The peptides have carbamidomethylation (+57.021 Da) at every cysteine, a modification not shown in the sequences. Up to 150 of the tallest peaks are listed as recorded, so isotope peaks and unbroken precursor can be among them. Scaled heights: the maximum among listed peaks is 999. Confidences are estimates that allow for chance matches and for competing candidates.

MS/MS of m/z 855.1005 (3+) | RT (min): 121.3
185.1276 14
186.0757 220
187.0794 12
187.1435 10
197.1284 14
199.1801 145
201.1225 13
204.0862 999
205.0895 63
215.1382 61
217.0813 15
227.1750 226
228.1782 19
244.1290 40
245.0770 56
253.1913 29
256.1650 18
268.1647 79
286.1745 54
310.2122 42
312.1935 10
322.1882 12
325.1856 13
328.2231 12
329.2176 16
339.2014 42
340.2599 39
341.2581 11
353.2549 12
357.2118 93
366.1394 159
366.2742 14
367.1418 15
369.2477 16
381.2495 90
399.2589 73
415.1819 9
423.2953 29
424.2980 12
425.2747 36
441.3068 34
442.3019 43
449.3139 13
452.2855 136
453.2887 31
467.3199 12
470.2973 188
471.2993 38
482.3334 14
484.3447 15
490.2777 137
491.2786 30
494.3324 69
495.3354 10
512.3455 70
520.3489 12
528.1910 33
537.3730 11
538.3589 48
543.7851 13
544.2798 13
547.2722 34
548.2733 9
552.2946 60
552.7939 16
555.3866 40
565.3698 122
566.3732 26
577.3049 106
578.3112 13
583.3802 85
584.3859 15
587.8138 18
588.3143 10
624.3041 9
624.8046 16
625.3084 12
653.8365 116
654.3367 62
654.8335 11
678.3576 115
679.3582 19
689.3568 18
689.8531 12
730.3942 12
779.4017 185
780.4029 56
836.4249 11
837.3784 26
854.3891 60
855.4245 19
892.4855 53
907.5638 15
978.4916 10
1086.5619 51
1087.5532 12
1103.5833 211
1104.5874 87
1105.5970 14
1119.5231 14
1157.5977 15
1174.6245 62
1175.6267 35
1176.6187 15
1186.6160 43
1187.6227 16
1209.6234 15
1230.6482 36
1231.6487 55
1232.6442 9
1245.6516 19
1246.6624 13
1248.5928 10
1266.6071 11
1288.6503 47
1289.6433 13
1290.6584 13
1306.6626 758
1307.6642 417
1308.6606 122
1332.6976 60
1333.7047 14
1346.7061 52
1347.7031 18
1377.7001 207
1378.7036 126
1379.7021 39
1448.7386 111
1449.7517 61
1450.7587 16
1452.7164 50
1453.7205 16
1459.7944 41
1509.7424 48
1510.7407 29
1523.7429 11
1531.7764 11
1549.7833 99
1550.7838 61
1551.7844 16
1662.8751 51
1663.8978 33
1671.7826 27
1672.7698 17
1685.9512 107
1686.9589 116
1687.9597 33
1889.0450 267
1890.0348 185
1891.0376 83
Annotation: 322.1882 = y2 +FR, 490.2777 = y4 +PA, 577.3049 = y5 +S, 678.3576 = y6 +T, 779.4017 = y7 +T, 892.4855 = y8 +L, 1103.5833 = y10 +PN, 552.2946 = y10++, 1174.6245 = y11 +A, 587.8138 = y11++, 1245.6516 = y12 +A, 1346.7061 = y13 +T, 1459.7944 = y14 +L, 730.3942 = y14++, 227.1750 = b2 +LL, 340.2599 = b3 +L, 441.3068 = b4 +T, 512.3455 = b5 +A, 583.3802 = b6 +A, 907.5638 = b9 +PNL, 1086.5619 = y10-NH3, 543.7851 = y10-NH3++, 1157.5977 = y11-NH3, 423.2953 = b4-H2O, 494.3324 = b5-H2O, 565.3698 = b6-H2O, 199.1801 = a2, 555.3866 = a6, 186.0757 = HexNAc-H2O, 204.0862 = HexNAc, 366.1394 = HexHexNAc, 528.1910 = Hex2HexNAc, 1685.9512 = Y0, 1889.0450 = Y1, 187.1435 = int. LT-CO, 197.1284 = int. LT-H2O, 215.1382 = int. LT, 244.1290 = int. TAA, 268.1647 = int. LTA-H2O, 286.1745 = int. LTA, 310.2122 = int. LLT-H2O, 325.1856 = int. PNL, 328.2231 = int. LLT, 357.2118 = int. LTAA, 399.2589 = int. LLTA, 187.0794 = HexNAc-H2O iso1, 205.0895 = HexNAc iso1, 228.1782 = b2 iso1, 367.1418 = HexHexNAc iso1, 424.2980 = b4-H2O iso1, 491.2786 = y4 iso1, 495.3354 = b5-H2O iso1, 552.7939 = y10++ iso1, 566.3732 = b6-H2O iso1, 578.3112 = y5 iso1, 584.3859 = b6 iso1, 588.3143 = y11++ iso1, 679.3582 = y6 iso1, 780.4029 = y7 iso1, 1104.5874 = y10 iso1, 1105.5970 = y10 iso2, 1175.6267 = y11 iso1, 1246.6624 = y12 iso1, 1347.7031 = y13 iso1, 1686.9589 = Y0 iso1, 1687.9597 = Y0 iso2, 1890.0348 = Y1 iso1, 1891.0376 = Y1 iso2
Interpretation: LLLTAAPNLTTSPAFR plus an N-glycan near 876 Da; its composition is open, taking the precursor as the M+1 isotope peak
P(correct): 90%

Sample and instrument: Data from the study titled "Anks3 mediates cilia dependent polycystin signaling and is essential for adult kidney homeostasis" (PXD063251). Sample origin: Mus musculus. Experimental condition: strain: Pkd1 flox/flox; Pax8rtTA; TetOCre; material: primary kidney cell culture; extract: anti-Anks3 immunoprecipitate, 75 kDa gel band. enzyme=trypsin. Instrument for these spectra: Q Exactive Plus.